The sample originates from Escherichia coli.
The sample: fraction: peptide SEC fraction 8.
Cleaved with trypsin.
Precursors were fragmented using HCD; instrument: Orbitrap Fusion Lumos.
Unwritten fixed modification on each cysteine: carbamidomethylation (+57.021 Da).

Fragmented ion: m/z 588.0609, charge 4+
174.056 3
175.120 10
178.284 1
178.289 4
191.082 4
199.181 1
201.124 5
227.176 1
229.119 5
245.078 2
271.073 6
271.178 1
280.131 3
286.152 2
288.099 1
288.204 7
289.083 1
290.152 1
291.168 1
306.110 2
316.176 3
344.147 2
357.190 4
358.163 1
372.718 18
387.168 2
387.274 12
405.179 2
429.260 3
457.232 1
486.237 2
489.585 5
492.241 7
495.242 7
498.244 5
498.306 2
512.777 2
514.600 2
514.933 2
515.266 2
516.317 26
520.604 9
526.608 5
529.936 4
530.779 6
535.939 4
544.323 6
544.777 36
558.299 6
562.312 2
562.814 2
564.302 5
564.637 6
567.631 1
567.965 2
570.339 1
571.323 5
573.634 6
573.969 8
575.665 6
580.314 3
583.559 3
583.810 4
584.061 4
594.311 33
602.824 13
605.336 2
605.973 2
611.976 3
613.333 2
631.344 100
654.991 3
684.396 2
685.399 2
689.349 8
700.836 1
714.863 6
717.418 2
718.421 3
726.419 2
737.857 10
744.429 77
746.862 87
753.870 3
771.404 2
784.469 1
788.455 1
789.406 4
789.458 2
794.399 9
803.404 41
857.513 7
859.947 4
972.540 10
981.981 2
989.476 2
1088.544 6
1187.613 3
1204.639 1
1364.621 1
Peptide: KM[Oxidation]VEREEAVVW[Trp->Kynurenin]DILDEVIR, 90%
Calculated mass: 2348.2046 Da; Error: +4.2 ppm; Intensity explained: 78%; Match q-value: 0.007; From protein: DNA-directed RNA polymerase subunit beta' (rpoC, P0A8T8); Protein positions: 399-417; Neutral mass: 2348.214 Da; Order not shown by the fragments: K1-A8
Marked peaks: 175.120 y_1, 199.181 int(IL-CO), 201.124 int(VE-CO), 227.176 int(IL), 229.119 int(VE), 245.078 int(DE), 271.178 y_2-NH3, 286.152 int(ER), 288.204 y_2, 290.152 int(VW[Trp->Kynurenin]), 306.110 int(W[Trp->Kynurenin]D), 316.176 y_5++, 344.147 int(DEV), 358.163 int(LDE), 372.718 y_6++, 387.274 y_3, 405.179 int(VW[Trp->Kynurenin]D), 429.260 y_7++, 457.232 int(DILD), 486.237 b_4-H2O, 495.242 b_8++, 498.244 b_12+++, 498.306 y_4-H2O, 516.317 y_4, 535.939 b_13+++, 544.777 b_9++, 573.634 b_14+++, 573.969 b_14+++ isotope, 583.559 parent-H2O++++, 583.810 parent-NH3++++, 584.061 parent-NH3++++ isotope, 594.311 b_10++, 611.976 b_15+++, 613.333 y_5-H2O, 631.344 y_5, 654.991 b_16+++, 689.349 b_11++, 726.419 y_6-H2O, 737.857 b_12-H2O++, 744.429 y_6, 746.862 b_12++, 794.399 b_13-H2O++, 803.404 b_13++, 857.513 y_7, 859.947 b_14++, 972.540 y_8, 981.981 b_16++, 989.476 b_8, 1088.544 b_9, 1187.613 b_10